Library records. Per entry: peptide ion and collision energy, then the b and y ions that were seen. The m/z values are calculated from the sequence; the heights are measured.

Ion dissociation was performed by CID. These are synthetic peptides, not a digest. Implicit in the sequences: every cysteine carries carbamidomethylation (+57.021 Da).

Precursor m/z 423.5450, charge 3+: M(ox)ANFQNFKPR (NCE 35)
136.589 1 y2++
175.119 3 y1
219.080 17 b2
272.172 15 y2
274.171 10 y4++
331.193 40 y5++
333.123 5 b3
395.222 16 y6++
400.267 7 y3
468.756 38 y7++
480.191 3 b4
499.232 5 b8++
525.778 100 y8++
547.335 3 y4
561.296 58 y9++
608.250 1 b5
661.378 6 y5
722.293 1 b6
789.437 1 y6
869.361 1 b7
936.505 1 y7

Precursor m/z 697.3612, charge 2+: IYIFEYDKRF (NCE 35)
277.155 45 b2
322.187 9 y2
364.690 1 y5++
390.239 18 b3
429.211 3 y6++
450.282 100 y3
502.745 25 y7++
536.771 1 b8++
537.307 4 b4
559.287 84 y8++
565.309 12 y4
614.822 30 b9++
640.819 46 y9++
666.350 7 b5
728.373 36 y5
829.413 4 b6
857.415 38 y6
944.440 26 b7
1004.484 74 y7
1072.535 1 b8
1117.568 34 y8
1228.636 1 b9
1280.631 2 y9

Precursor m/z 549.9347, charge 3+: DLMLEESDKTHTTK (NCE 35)
175.108 6 y3++
229.118 26 b2
243.637 1 y4++
248.160 1 y2
294.161 1 y5++
349.208 2 y3
358.208 5 y6++
360.159 12 b3
415.722 1 y7++
459.238 3 y8++
473.243 3 b4
486.267 2 y4
523.759 10 y9++
531.245 6 b9++
587.315 3 y5
602.285 1 b5
644.823 100 y11++
650.298 1 b11++
700.822 1 b12++
715.410 3 y6
731.328 1 b6
751.346 3 b13++
766.885 1 y13++
818.360 1 b7
830.437 1 y7
917.469 1 y8
933.387 1 b8
1046.511 1 y9
1061.482 1 b9
1162.530 1 b10
1175.554 1 y10
1288.638 1 y11

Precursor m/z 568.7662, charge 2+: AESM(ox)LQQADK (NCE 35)
201.087 11 b2
262.140 9 y2
288.119 2 b3
295.151 1 y5++
333.177 15 y3
351.693 1 y6++
425.210 3 y7++
435.154 6 b4
461.235 29 y4
468.726 100 y8++
533.248 8 y9++
548.238 17 b5
589.294 25 y5
676.297 20 b6
702.378 27 y6
804.356 12 b7
849.413 11 y7
875.393 13 b8
936.445 59 y8
990.420 19 b9
1065.488 1 y9

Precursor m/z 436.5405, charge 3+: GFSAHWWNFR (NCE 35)
175.119 1 y1
205.097 17 b2
218.619 1 y3++
250.616 1 b5++
292.129 2 b3
311.658 2 y4++
322.187 2 y2
343.656 1 b6++
404.698 8 y5++
436.230 3 y3
473.228 3 y6++
493.717 1 b8++
500.225 1 b5
508.746 9 y7++
552.262 100 y8++
567.251 1 b9++
622.310 2 y4
625.796 1 y9++
686.305 1 b6
808.389 1 y5
872.384 1 b7
1016.485 1 y7

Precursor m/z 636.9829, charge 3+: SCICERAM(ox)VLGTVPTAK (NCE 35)
218.150 1 y2
248.070 12 b2
258.163 1 y5++
319.198 1 y3
337.198 1 y7++
361.154 5 b3
393.740 1 y8++
403.668 1 b6++
416.250 9 y4
439.186 3 b7++
443.274 1 y9++
512.704 13 b8++
515.319 4 y5
516.792 6 y10++
521.185 4 b4
552.310 3 y11++
562.238 51 b9++
616.366 25 y6
618.780 62 b10++
630.361 9 y12++
647.291 5 b11++
650.227 1 b5
673.388 69 y7
694.882 16 y13++
697.815 3 b12++
747.349 6 b13++
774.897 69 y14++
786.472 24 y8
806.328 5 b6
831.439 100 y15++
846.399 2 b15++
877.365 4 b7
881.918 1 b16++
885.540 9 y9
911.455 1 y16++
1024.401 3 b8
1032.576 2 y10
1103.613 1 y11
1123.469 2 b9
1236.553 1 b10
1293.575 1 b11
1394.623 1 b12
1493.691 1 b13

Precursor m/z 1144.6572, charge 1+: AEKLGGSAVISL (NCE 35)
329.182 1 b3
332.218 1 y3
431.286 1 y4
442.266 3 b4
499.287 3 b5
502.324 1 y5
556.309 5 b6
589.356 1 y6
643.341 8 b7
646.377 1 y7
703.398 2 y8
714.378 12 b8
813.446 54 b9
816.483 4 y9
926.531 100 b10
944.578 16 y10
1013.563 42 b11
1073.620 2 y11

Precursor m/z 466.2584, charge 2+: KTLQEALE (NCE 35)
148.060 25 y1
230.150 1 b2
236.150 1 b4++
261.145 18 y2
332.182 4 y3
336.190 6 b6++
343.234 3 b3
392.732 15 b7++
461.224 1 y4
471.293 1 b4
589.283 4 y5
600.335 9 b5
671.372 35 b6
702.367 2 y6
784.456 100 b7
803.415 1 y7

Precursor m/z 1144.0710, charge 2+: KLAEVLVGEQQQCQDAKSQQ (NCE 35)
442.266 2 b4
490.262 9 y4
541.334 11 b5
561.299 21 y5
598.338 3 b11++
654.419 15 b6
662.367 2 b12++
676.326 8 y6
739.320 2 y12++
742.382 3 b13++
753.487 52 b7
767.831 8 y13++
804.385 3 y7
806.412 1 b14++
810.508 8 b8
863.925 3 b15++
873.907 3 y15++
899.444 7 b16++
923.442 4 y16++
939.551 27 b9
963.491 13 b17++
964.415 19 y8
1007.007 24 b18++
1023.481 3 y18++
1067.609 15 b10
1071.036 45 b19++
1092.474 8 y9
1195.668 10 b11
1220.532 8 y10
1323.727 23 b12
1348.591 14 y11
1477.634 11 y12
1483.757 8 b13
1534.655 100 y13
1611.816 11 b14
1633.724 24 y14
1726.843 27 b15
1746.807 20 y15
1797.880 11 b16
1845.876 7 y16
1925.975 4 b17

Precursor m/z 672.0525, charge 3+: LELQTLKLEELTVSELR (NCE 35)
243.134 10 b2
288.203 16 y2
302.177 1 y5++
352.701 3 y6++
356.218 3 b3
409.243 3 y7++
413.755 1 b7++
417.246 27 y3
470.297 1 b8++
473.764 2 y8++
484.277 4 b4
504.278 100 y4
534.819 10 b9++
538.285 2 y9++
585.324 21 b5
594.827 1 y10++
599.340 24 b10++
603.346 60 y5
655.882 36 b11++
658.875 8 y11++
698.408 21 b6
704.394 63 y6
706.406 47 b12++
715.417 8 y12++
755.940 22 b13++
765.940 14 y13++
799.456 23 b14++
817.478 10 y7
826.503 5 b7
829.970 13 y14++
886.512 42 y15++
920.519 3 b16++
939.587 3 b8
946.520 9 y8
951.033 3 y16++
1068.630 6 b9
1075.563 1 y9
1188.647 1 y10
1197.672 8 b10
1310.757 3 b11
1411.804 1 b12

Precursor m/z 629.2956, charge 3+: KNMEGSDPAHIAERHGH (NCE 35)
213.098 2 y2
243.145 1 b2
252.118 1 b4++
253.633 1 y4++
318.154 1 y5++
324.145 1 b6++
350.157 3 y3
374.186 1 b3
410.215 6 y7++
430.184 1 b8++
478.744 13 y8++
503.228 3 b4
506.258 7 y4
514.263 1 y9++
534.232 18 b10++
560.250 1 b5
562.789 99 y10++
590.774 14 b11++
620.302 6 y11++
635.301 5 y5
647.282 1 b6
663.819 3 y12++
690.814 7 b13++
692.329 25 y13++
706.338 36 y6
756.851 16 y14++
762.309 65 b7
768.865 3 b14++
819.422 20 y7
822.371 35 y15++
837.394 10 b15++
859.361 1 b8
865.905 17 b16++
879.392 100 y16++
930.399 10 b9
956.481 2 y8
1027.518 1 y9
1067.458 2 b10
1124.571 6 y10
1180.542 1 b11
1239.598 1 y11
1251.579 1 b12
1380.621 1 b13
1383.651 1 y13
1512.694 1 y14
1536.722 1 b14

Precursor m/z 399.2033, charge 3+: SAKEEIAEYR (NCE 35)
144.089 1 b3++
159.076 4 b2
169.595 1 y2++
175.119 2 y1
208.611 1 b4++
234.116 4 y3++
269.635 68 y4++
273.132 3 b5++
287.171 2 b3
326.177 10 y5++
329.674 43 b6++
338.182 38 y2
365.193 34 b7++
390.698 1 y6++
416.214 6 b4
429.714 13 b8++
455.219 1 y7++
467.225 76 y3
511.245 2 b9++
519.267 20 y8++
538.262 100 y4
545.257 46 b5
554.785 3 y9++
651.346 1 y5
658.341 41 b6
729.378 5 b7
780.389 1 y6
858.420 1 b8
909.431 1 y7

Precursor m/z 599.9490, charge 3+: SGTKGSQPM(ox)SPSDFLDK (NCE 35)
216.116 1 b5++
246.108 1 b3
262.140 2 y2
319.163 1 y5++
323.661 2 b7++
372.188 4 b8++
374.203 1 b4
375.224 2 y3
411.206 16 y7++
431.225 1 b5
445.705 20 b9++
454.722 11 y8++
489.221 28 b10++
518.257 3 b6
522.292 5 y4
528.239 4 y9++
537.748 1 b11++
576.766 100 y10++
581.264 10 b12++
637.319 3 y5
638.777 2 b13++
640.795 2 y11++
646.315 84 b7
684.311 1 y12++
712.312 2 b14++
712.822 5 y13++
724.351 4 y6
743.368 1 b8
768.854 6 b15++
776.869 2 y14++
821.404 41 y7
826.367 7 b16++
827.393 5 y15++
855.904 2 y16++
890.404 6 b9
908.436 35 y8
977.436 6 b10
1055.471 3 y9
1074.488 1 b11
1152.524 2 y10
1161.521 1 b12